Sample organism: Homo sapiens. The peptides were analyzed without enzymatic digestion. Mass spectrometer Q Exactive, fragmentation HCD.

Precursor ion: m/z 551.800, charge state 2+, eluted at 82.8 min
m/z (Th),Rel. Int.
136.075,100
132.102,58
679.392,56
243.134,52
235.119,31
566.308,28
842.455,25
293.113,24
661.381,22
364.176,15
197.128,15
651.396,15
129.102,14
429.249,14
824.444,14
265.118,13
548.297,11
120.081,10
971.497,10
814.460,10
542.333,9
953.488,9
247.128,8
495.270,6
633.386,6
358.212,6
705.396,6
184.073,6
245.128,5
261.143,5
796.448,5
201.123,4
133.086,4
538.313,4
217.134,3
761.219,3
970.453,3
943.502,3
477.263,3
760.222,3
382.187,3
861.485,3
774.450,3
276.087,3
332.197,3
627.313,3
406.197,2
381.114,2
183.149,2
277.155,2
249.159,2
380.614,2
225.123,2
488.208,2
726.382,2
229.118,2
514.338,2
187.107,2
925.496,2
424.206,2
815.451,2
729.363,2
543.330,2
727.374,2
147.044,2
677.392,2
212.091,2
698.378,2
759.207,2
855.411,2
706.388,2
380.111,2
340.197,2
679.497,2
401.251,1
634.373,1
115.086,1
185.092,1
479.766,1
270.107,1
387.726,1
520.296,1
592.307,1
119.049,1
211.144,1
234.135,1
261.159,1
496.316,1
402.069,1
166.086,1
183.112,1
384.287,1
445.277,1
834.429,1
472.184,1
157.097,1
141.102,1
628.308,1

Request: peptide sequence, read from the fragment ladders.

In neutral form, the 2+ precursor at m/z 551.800 has a mass of 1101.585 Da.

y series, C-terminal end first, starting from the mass of water plus a proton (19.018):
y1 132.102: +113.084 = L/I
y2 261.143: +129.041 = E
y3 424.206: +163.063 = Y
End of the y ladder to MH+: 678.39 = a gap that this step does not resolve

The b series goes from the N-terminus, and its starting value is a proton (1.007):
b2 235.119: +234.112 = a gap that fits A + Y, or F + S, or H + P (order open)
b3 382.187: +147.068 = F
b4 495.270: +113.083 = L/I
b5 566.308: +71.038 = A
b6 679.392: +113.084 = L/I
b7 842.455: +163.063 = Y
b8 971.497: +129.042 = E
Subtracting water and the last b ion from MH+: 113.09 = L/I

So far the sequence reads [gap 234.112]FLALYEL, with masses in place of the unread parts. Any L could be I.

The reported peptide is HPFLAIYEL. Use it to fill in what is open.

Gap 234.112 -> HP (234.112)
The peptide's calculated mass is 1101.586 Da.

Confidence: 99%
Interpreted peaks: F immonium (120.081) | y1 (132.102) | Y immonium (136.075) | internal PF-CO (217.134) | b2 (235.119) | y2-H2O (243.134) | internal PF (245.128) | internal IY-CO (249.159) | y2 (261.143) | internal FL (261.159) | internal YE-CO (265.118) | internal IY (277.155) | internal YE (293.113) | internal FLA (332.197) | b6^2 (340.197) | internal PFL (358.212) | b3-H2O (364.176) | b3 (382.187) | y3-H2O (406.197) | y3 (424.206) | internal PFLA (429.249) | internal FLAI (445.277) | b4-H2O (477.263) | b4 (495.270) | a5 (538.313) | internal PFLAI (542.333) | b5-H2O (548.297) | b5 (566.308) | a6 (651.396) | b6-H2O (661.381) | b6 (679.392) | internal PFLAIY (705.396) | a7 (814.460) | b7-H2O (824.444) | b7 (842.455) | a8 (943.502) | b8-H2O (953.488) | b8 (971.497)